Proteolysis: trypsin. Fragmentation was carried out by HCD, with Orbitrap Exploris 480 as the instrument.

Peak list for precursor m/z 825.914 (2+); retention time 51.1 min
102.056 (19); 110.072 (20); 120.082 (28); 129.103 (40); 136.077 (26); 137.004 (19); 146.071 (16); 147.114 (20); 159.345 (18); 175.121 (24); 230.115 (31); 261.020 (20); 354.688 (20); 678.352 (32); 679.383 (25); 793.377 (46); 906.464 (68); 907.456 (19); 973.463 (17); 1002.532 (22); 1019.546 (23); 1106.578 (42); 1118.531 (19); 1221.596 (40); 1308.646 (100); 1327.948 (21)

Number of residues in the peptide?
Its length is 16 residues.

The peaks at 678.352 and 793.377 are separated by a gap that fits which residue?
The gap is 115.025, which matches aspartate (D), residue mass 115.027.

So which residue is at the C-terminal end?
It is arginine (R).

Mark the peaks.
175.12 is y_1+ | 678.35 is y_6+ | 793.38 is y_7+ | 906.46 is y_8+ | 1019.55 is y_9+ | 1106.58 is y_10+ | 1221.60 is y_11+ | 1308.65 is y_12+ | 230.12 is b_3+ | 1002.53 is y_9-NH3+

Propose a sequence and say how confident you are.
AGTLSDSILDMMAGIR, firm, 99%

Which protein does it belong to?
TIGR03960 family radical SAM protein (C3Y92_12395, A0A4P6I2C5, Solidesulfovibrio carbinolicus), residues 337 to 352.

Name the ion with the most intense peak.
The identity of the m/z 1308.646 peak is y_12+: the last 12 residues (SDSILDMMAGIR), charge 1+.